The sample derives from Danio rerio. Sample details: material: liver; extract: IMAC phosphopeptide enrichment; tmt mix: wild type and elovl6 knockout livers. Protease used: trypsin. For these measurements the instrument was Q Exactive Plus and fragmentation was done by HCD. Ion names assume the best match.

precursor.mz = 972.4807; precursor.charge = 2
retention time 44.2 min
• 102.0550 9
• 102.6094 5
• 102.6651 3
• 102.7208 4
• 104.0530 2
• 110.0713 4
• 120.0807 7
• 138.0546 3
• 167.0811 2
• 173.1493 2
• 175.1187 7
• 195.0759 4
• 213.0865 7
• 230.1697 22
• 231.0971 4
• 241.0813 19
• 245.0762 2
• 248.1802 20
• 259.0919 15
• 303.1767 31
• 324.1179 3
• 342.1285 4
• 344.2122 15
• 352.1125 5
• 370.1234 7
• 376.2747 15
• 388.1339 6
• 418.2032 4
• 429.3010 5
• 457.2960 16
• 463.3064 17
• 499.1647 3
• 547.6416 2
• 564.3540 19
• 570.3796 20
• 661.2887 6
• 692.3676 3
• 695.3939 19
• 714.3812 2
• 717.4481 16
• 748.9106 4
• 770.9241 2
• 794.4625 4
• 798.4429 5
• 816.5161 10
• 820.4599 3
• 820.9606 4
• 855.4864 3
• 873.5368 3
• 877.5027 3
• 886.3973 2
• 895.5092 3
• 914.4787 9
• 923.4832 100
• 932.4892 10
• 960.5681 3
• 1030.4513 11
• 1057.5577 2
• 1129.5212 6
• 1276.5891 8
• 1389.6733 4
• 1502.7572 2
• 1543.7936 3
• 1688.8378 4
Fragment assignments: imm E = 102.06 | imm F = 120.08 | y1 = 175.12 | tag ion = 230.17 | int ED = 245.08 | y3 = 303.18 | b1 = 344.21 | y4 = 418.20 | a2 = 429.30 | b2 = 457.30 | b3 = 570.38 | y7 = 661.29 | b4 = 717.45 | b5 = 816.52 | b6 = 873.54 | y10-H3PO4 = 886.40 | precursor-H3PO4^2 = 923.48 | b7 = 960.57 | y12-H3PO4 = 1030.45 | y13-H3PO4 = 1129.52 | y14-H3PO4 = 1276.59 | y15-H3PO4 = 1389.67 | y16-H3PO4 = 1502.76 | b14-H3PO4 = 1543.79
Suggested sequence: [TMT6plex]-NLLFVGSGVS[Phospho]GGEDGAR
Reliability: 90%
Molecular formula: C77[13C]4H132N22[15N]O30P; Precursor mass error: +6.0 ppm; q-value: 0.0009; Protein: 6-phosphogluconate dehydrogenase, decarboxylating (pgd, F1Q883); Observed mass: 1942.947 Da; Residues whose order the peaks leave open: G8-S10, G11-E13, G15-A16